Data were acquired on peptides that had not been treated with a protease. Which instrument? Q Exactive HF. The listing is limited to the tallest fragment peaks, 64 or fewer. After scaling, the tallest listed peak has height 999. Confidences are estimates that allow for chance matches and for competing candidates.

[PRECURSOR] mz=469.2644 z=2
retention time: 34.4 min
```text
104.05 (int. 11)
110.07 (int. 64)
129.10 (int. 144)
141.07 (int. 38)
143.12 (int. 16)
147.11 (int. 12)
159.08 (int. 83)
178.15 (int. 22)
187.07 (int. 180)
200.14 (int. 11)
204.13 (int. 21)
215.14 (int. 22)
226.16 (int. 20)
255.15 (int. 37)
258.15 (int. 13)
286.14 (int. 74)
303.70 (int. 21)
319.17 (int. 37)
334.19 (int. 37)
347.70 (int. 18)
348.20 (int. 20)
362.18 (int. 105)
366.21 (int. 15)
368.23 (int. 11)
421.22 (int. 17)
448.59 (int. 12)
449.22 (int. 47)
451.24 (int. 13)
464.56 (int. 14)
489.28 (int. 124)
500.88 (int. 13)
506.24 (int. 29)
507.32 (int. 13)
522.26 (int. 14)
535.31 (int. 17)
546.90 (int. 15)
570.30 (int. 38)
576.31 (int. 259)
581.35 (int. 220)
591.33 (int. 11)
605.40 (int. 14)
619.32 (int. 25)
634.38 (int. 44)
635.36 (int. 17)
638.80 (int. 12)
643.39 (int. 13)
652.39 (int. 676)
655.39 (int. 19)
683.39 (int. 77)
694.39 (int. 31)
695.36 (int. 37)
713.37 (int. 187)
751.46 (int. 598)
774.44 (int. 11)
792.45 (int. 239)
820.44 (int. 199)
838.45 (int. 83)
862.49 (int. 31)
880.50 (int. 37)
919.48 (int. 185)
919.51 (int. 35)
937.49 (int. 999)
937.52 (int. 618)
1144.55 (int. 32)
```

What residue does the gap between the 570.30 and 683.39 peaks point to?
The interval measures 113.09 and matches leucine or isoleucine (L/I), residue mass 113.08.

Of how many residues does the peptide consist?
It contains 9 residues.

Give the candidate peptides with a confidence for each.
GEVAGRLHV - 99%

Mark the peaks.
652.39 y_6, 937.52 prec, 751.46 y_7, 792.45 a_8, 581.35 y_5, 820.44 b_8, 187.07 b_2, 159.08 a_2, 683.39 b_7, 286.14 b_3, 110.07 immonium H, 570.30 b_6, 880.50 y_8, 255.15 y_2, 862.49 y_8-H2O, 655.39 a_7, 635.36 y_6-NH3, 258.15 a_3, 368.23 y_3

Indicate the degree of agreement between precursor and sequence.
Calc. m/z 469.2643, error +0.1 ppm.

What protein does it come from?
Kinesin-like protein KIF13A (KIF13A, Q9H1H9), residues 817 to 825; the same sequence is also encoded elsewhere (other genes: 1).